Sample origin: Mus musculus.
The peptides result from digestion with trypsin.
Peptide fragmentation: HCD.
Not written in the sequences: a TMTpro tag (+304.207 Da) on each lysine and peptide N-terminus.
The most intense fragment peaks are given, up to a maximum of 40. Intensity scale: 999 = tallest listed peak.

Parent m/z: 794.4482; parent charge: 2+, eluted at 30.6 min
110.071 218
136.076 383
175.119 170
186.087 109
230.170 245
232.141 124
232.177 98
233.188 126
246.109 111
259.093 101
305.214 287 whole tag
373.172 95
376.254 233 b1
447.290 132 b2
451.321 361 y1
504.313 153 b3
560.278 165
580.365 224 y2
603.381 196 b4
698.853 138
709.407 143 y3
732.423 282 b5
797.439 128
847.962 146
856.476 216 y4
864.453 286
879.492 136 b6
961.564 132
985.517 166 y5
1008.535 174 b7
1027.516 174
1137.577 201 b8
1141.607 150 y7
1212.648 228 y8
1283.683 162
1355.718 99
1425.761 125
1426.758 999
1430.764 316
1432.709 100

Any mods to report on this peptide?
Modifications to report: none.

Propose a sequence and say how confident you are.
  AAGVEFEEK (0.99)

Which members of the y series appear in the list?
y1, y2, y3, y4, y5, y7 and y8.